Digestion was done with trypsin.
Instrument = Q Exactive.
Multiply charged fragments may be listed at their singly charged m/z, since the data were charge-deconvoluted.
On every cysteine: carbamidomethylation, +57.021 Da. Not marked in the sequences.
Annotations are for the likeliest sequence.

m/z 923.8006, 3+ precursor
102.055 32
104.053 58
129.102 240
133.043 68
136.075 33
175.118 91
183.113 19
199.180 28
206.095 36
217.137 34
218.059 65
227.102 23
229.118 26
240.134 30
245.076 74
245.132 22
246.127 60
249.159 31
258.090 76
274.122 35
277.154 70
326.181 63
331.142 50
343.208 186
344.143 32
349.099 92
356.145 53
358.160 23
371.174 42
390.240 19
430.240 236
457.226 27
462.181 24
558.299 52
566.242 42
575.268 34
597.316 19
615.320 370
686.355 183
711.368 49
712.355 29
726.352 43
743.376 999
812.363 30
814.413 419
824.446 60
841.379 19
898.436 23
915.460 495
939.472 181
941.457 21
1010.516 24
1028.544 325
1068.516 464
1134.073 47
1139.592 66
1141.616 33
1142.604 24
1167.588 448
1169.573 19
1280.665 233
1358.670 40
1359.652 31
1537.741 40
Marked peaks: 175.118 is y1, 343.208 is y3, 430.240 is y4, 558.299 is y5, 615.320 is y6, 686.355 is y7, 743.376 is y8, 814.413 is y9, 915.460 is y10, 1028.544 is y11, 1141.616 is y12, 1358.670 is y14, 711.368 is b7, 824.446 is b8, 939.472 is b9, 1068.516 is b10, 1167.588 is b11, 1280.665 is b12, 326.181 is y3-NH3, 726.352 is y8-NH3, 898.436 is y10-NH3, 1139.592 is a11, 217.137 is int. IM-CO, 218.059 is int. GC, 227.102 is int. PE, 229.118 is int. ID, 245.076 is int. DE, 245.132 is int. IM, 246.127 is int. CI-CO, 274.122 is int. CI, 331.142 is int. GCI, 344.143 is int. DEV, 349.099 is int. MGC, 356.145 is int. PEE, 358.160 is int. EID, 457.226 is int. IDEV, 462.181 is int. IMGC, 102.055 is Imm-E, 104.053 is Imm-M, 133.043 is Imm-C(cam)
Proposed peptide: AGVKPEEIDEVIMGCILTAGAGQSPAR
Match probability: 0.99
Modified residues: only the fixed ones | Molecular formula: C117H197N33O40S2 | Theoretical neutral mass: 2768.3837 Da | Matched intensity: 85% | Backbone bonds with an ion: 18 of 26 | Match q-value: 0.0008 | Measured neutral mass: 2768.380 Da | Order taken from the database: A1-E7, G14-C15, P25-A26